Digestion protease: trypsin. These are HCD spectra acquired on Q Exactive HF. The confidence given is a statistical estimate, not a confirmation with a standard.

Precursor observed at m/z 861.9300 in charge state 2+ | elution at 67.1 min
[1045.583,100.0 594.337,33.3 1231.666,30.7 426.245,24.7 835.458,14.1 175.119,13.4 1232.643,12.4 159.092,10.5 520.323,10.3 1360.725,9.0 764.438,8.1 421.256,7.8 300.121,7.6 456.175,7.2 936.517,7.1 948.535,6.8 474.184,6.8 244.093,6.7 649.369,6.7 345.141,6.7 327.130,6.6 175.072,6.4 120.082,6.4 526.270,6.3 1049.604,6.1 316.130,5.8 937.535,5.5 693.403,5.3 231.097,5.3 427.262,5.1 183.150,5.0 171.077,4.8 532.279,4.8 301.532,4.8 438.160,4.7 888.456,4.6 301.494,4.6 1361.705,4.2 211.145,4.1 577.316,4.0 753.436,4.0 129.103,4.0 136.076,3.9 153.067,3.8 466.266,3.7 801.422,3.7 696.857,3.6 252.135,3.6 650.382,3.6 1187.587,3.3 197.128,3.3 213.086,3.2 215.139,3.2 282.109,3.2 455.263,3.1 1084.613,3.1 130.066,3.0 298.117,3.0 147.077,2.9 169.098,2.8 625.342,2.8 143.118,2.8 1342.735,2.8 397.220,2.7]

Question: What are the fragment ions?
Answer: y8 at 1045.583, y9 at 1231.666, y6 at 835.458, y1 at 175.119, immonium W at 159.092, y4 at 520.323, y10 at 1360.725, y3 at 421.256, y7 at 948.535, b5-H2O at 474.184, b3-H2O at 244.093, y5 at 649.369, b4-H2O at 345.141, b2 at 175.072, immonium F at 120.082, int EWPL at 526.270, int EW at 316.130, int TE at 231.097, int PL-CO at 183.150, int PL at 211.145, int TE-H2O at 213.086, int EW-H2O at 298.117, a2 at 147.077

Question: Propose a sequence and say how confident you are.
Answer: SSSTEWPLWEVFVR
Conf.: 0.99
Alternative assignments: none found

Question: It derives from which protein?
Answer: 1,2-phenylacetyl-CoA epoxidase subunit B (paaB, A0ABY6I8L5), residues 2 to 15.

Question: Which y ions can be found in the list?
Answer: y1, y3, y4, y5, y6, y7, y8, y9 and y10.